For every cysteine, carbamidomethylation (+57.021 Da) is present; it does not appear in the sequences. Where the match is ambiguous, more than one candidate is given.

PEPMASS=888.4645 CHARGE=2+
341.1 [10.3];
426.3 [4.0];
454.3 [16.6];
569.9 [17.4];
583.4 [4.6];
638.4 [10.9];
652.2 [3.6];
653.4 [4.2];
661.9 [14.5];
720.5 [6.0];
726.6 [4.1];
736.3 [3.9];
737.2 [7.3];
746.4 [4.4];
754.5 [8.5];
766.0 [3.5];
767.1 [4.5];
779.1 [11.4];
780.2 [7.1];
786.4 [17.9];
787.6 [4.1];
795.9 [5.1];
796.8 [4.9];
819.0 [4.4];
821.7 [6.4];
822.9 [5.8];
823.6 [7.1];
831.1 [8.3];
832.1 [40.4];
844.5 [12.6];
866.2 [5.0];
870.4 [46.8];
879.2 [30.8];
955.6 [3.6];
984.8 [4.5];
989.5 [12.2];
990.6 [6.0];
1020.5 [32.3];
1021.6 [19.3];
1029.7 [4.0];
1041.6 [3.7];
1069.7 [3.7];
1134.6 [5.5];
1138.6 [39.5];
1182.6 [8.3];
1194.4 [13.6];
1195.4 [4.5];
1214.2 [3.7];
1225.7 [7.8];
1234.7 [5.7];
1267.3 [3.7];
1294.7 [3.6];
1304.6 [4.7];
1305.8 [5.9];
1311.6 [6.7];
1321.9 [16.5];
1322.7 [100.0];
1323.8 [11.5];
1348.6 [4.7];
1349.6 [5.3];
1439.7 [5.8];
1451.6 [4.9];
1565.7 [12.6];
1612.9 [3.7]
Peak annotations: y9 1041.6; y10 1138.6; y10^2 569.9; y11 1225.7; y12 1322.7; y12^2 661.9; y13 1451.6; y13^2 726.6; y14 1565.7; y15^2 832.1; b4 454.3; b6 638.4; b11 1182.6; b12 1311.6; b13 1439.7; y12-18 1304.6; y12-17 1305.8; b12-17 1294.7; a4 426.3; precursor-18^2 879.2; y12 iso1 1323.8
Proposed peptides:
* IPNEPSPGYNIEQLAK[Label:13C(6)]	near certain, 99%
Chemical formula: C73[13C]6H124N20O26
Calculated mass: 1774.9197 Da
Intensity explained: 50%
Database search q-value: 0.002
Taxon: Saccharomyces cerevisiae
Measured neutral mass: 1774.914 Da
Residues whose order the peaks leave open: G8-I11, L14-K16

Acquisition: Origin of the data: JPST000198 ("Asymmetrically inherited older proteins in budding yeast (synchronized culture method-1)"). The biological material was derived from Saccharomyces cerevisiae. Conditions of this sample: material: mother cells; treatment: alpha-factor synchronization; time: one cell cycle after G1 release; fraction: fraction 4. The enzyme used for digestion was trypsin. Instrument = LTQ Orbitrap. Fragment masses are of low resolution, good to about 0.5 m/z.